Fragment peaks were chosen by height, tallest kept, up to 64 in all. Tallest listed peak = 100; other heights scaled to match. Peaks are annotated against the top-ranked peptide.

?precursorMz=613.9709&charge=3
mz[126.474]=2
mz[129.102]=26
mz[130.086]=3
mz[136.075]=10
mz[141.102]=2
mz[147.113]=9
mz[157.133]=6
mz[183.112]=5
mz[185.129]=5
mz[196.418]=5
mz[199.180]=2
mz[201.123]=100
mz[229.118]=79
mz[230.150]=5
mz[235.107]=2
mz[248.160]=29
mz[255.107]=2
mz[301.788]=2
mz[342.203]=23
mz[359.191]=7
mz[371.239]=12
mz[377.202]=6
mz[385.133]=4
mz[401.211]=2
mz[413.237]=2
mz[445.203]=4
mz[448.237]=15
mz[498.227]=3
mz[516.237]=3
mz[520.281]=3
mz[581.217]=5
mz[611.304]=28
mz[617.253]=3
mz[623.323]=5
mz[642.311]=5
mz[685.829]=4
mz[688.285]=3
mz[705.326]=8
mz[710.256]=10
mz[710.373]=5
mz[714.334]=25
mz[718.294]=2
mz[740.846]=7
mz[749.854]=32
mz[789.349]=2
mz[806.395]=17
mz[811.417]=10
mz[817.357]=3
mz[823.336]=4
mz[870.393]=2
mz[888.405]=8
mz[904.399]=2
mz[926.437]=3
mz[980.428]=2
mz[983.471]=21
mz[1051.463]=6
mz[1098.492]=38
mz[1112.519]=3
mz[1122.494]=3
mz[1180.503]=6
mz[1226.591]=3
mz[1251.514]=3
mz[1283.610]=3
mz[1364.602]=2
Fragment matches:
ion	m/z
y1	147.11
y2	248.16
y3	377.20
y4	448.24
y5	611.30
y6	710.37
y7	811.42
y8	926.44
y9	983.47
y10	1098.49
y11	1226.59
y12	1283.61
y12++	642.31
y13++	685.83
y14++	714.33
y15++	749.85
y16++	806.40
b2	229.12
b3	342.20
b4	413.24
y1-H2O	129.10
y1-NH3	130.09
y2-H2O	230.15
y3-H2O	359.19
y14-H2O++	705.33
y15-H2O++	740.85
b12-H2O	1112.52
a2	201.12
internal-LA-CO	157.13
internal-LA	185.13
internal-YA	235.11
Imm-Y	136.08
Suggested sequence: DLLAGSGKDGDTVYAETK (high, 99%)
Mods: none
Formula: C78H126N20O31
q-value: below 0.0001
Observed mass: 1838.891 Da

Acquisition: The sample was prepared from Sordaria macrospora. Sample conditions: strain: R19027 (wild type); genotype: wild type; genome: PRJNA391581; material: mycelium; time: 7 days; medium: BMM liquid medium; method: trypsin digestion, pH 8. The proteins were cleaved with trypsin.